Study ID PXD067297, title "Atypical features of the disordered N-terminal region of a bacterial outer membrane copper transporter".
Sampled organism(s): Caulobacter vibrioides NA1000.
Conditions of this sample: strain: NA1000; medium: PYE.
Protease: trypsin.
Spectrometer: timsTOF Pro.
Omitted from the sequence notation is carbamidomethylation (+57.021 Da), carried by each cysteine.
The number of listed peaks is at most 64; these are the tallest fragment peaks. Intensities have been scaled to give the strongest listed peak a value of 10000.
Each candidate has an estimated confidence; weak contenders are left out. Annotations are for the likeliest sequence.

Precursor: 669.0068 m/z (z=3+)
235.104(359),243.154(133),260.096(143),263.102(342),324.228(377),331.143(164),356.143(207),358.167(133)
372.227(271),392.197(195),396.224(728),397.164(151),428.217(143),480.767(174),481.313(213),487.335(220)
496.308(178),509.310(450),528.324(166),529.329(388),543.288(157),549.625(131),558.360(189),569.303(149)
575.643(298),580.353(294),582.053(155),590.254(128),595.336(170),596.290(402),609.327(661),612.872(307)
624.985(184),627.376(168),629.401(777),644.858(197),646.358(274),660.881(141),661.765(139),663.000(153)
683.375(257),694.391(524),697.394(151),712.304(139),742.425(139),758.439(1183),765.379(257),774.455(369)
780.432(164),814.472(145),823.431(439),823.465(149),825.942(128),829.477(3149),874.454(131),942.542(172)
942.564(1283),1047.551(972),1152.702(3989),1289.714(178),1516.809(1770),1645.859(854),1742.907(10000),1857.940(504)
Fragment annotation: y4 = 372.23; y5 +R = 528.32; y7 +FV = 774.46; y9++ +EG = 480.77; y10 +S = 1047.55; y12++ +AV = 609.33; y13++ +A = 644.86; y14++ +V = 694.39; y15 +E = 1516.81; y16 +E = 1645.86; y16++ = 823.43; y17 +P = 1742.91; y18 +D = 1857.94; b2 +FD = 263.10; y8-NH3 = 814.47; a2 = 235.10; precursor-H2O+++ = 663.00; internal PEE = 356.14
Candidate: FDPEEVAAVSEGFVRPGAK
Posterior probability: 99%
Lower-ranked matches: none in contention
Modifications: none
Monoisotopic mass: 2003.9953 Da
Matched intensity: 49%
Bond coverage: 12 of 18
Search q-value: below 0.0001
Protein's organism: Caulobacter vibrioides
Measured neutral mass: 2003.999 Da
Order not shown by the fragments: A8-V9, E11-G12, F13-V14, P16-K19
Probably co-isolated: GGAPLLAEAAIGAVK, charge 2, m/z 669.39; its peaks: b5 = 396.22; b6 = 509.31; y6 = 558.36; y7 = 629.40; y8 = 758.44; y9 = 829.48; y10 = 942.56; y12 = 1152.70